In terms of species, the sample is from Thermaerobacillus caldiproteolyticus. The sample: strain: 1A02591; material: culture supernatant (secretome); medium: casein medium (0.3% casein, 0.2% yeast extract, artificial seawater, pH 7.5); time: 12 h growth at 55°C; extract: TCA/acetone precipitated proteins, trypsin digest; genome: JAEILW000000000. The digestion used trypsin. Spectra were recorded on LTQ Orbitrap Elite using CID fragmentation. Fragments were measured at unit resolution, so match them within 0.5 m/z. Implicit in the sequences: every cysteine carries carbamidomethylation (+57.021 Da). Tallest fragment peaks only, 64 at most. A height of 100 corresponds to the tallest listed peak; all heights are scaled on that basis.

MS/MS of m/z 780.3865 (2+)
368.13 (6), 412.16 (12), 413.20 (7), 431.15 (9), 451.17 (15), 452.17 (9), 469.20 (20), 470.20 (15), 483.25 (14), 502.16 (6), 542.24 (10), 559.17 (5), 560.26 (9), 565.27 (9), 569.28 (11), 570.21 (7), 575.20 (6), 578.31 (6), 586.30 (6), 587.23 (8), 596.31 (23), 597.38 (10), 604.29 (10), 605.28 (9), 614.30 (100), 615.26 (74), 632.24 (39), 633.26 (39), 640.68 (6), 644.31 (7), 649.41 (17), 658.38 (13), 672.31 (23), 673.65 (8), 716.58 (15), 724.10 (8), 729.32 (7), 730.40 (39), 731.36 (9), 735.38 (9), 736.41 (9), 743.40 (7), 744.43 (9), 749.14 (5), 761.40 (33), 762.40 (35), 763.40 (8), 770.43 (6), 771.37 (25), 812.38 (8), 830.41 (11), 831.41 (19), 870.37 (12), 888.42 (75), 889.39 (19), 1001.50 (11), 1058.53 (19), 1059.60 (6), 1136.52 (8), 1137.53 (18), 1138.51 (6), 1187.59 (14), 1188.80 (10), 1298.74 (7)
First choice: MLQEGIGTPEEIDK, probability 0.99
PTMs: none
Theoretical neutral mass: 1558.7549 Da
Error: +2.3 ppm
Share of listed intensity explained: 33%
Cleavages seen: 7 of 13
Protein: 3-hydroxybutyryl-CoA dehydrogenase (HNR31_001948, A0A7V9Z755)
Position in protein: 203-216
Taxon: Thermaerobacillus caldiproteolyticus
Neutral mass: 1558.758 Da
Order not fixed by the main ion series: M1-L2, P9-K14
Peaks accounted for: 502.16 [b4], 542.24 [b5-NH3], 559.17 [b5], 644.31 [a6], 658.38 [y12++], 672.31 [b6], 729.32 [b7], 730.40 [y6], 731.36 [y6 iso1], 771.37 [parent-H2O++], 812.38 [b8-H2O], 830.41 [b8], 831.41 [y7], 870.37 [y8-H2O], 888.42 [y8], 889.39 [y8 iso1], 1001.50 [y9], 1058.53 [y10], 1059.60 [y10 iso1], 1187.59 [y11]